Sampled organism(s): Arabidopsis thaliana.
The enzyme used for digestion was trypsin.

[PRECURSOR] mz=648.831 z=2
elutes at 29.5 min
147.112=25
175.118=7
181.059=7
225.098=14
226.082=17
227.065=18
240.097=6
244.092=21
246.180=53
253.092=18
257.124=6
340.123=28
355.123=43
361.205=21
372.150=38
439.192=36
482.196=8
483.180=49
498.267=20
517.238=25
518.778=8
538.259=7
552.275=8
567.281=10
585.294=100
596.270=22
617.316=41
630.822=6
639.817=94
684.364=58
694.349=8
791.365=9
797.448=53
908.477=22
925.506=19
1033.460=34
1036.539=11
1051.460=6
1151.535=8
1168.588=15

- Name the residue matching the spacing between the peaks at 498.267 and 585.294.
  Observed difference: 87.027. Matching residue: serine (S). Residue mass: 87.032.

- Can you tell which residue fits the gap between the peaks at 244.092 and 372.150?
  Observed difference: 128.058. Matching residue: glutamine (Q). Residue mass: 128.059.

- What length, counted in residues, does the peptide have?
  Peptide length = 11 residues.

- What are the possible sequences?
  QDQQLVSHDVK
Est. probability: 0.99
Other contenders: none in contention

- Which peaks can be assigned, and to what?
  y1 147.11
y2 246.18
y3 361.21
y4 498.27
y5 585.29
y6 684.36
y7 797.45
y8 925.51
y10 1168.59
b2 244.09
b3 372.15
y5-H2O 567.28
y8-NH3 908.48
y9-NH3 1036.54
b2-H2O 226.08
b2-NH3 227.07
b3-NH3 355.12
b4-H2O 482.20
b4-NH3 483.18
b5-NH3 596.27
b6-H2O 694.35
b9-H2O 1033.46
b9-H2O 2+ 517.24
precursor-H2O 2+ 639.82
internal SH 225.10
internal HD 253.09
internal QQ 257.12
internal SHD 340.12
internal VSHD 439.19